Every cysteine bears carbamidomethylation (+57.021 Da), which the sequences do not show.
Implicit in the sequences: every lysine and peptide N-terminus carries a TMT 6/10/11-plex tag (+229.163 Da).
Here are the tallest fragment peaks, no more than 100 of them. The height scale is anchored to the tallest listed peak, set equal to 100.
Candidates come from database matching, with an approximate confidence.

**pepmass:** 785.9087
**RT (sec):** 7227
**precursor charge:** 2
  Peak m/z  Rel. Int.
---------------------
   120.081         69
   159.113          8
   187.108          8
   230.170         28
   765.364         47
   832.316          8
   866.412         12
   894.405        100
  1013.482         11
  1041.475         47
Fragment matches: 765.364: b(5) | 894.405: b(6) | 1041.475: b(7) | 866.412: a(6) | 1013.482: a(7) | 159.113: internal VS-28 | 187.108: internal VS | 120.081: immonium F | 230.170: cleaved tag
First choice: FESGDEFLVSVL (favoured)
Measured neutral mass: 1569.803 Da

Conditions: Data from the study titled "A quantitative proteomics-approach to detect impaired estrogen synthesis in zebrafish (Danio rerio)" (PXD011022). The biological material was derived from Danio rerio. Sample conditions: material: testis; time: 21 days exposure. The sample was digested using trypsin. The data come from Q Exactive.